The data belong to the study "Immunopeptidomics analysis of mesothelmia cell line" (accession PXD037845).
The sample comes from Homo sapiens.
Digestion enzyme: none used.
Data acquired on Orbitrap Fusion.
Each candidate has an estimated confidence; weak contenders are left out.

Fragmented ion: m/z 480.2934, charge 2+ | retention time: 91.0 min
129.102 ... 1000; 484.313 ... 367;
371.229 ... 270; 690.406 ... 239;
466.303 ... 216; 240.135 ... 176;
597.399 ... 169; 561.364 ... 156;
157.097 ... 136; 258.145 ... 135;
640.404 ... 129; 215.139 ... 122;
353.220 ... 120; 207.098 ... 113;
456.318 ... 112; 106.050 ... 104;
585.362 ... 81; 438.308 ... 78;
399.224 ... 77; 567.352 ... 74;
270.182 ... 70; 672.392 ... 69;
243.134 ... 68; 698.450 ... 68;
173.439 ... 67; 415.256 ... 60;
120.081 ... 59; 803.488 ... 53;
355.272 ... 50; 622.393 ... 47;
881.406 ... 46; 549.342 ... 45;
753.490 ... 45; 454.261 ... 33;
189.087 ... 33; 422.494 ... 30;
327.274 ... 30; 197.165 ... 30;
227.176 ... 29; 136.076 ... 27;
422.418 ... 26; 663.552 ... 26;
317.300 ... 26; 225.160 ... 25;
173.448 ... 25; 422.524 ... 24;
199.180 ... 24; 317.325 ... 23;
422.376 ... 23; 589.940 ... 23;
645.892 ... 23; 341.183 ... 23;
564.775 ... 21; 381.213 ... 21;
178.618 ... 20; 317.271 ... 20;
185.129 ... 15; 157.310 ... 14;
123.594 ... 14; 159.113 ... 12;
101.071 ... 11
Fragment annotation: y1 +S 106.050; y2 +T 207.098; y5 +KLL 561.364; y6 +E 690.406; y7 +I 803.488; b2 +GV 157.097; b3 +I 270.182; b4 +E 399.224; b6 +KL 640.404; b7 +L 753.490; y2-H2O 189.087; y4-H2O 415.256; y6-H2O 672.392; b4-H2O 381.213; b6-H2O 622.393; a2 129.102; a4 371.229; LL-CO internal 199.180; LT internal 215.139; LL internal 227.176; EK-H2O internal 240.135; IE internal 243.134; EK internal 258.145; KLL internal 355.272; KLLT internal 456.318; IEKL internal 484.313
Proposed peptide: GVIEKLLTS
Assignment confidence: 0.99
Chemical formula: C43H78N10O14
Calculated mass: 958.5699 Da
Error: +2.4 ppm
Bond coverage: 6 of 8
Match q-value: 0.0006
Taxon: Homo sapiens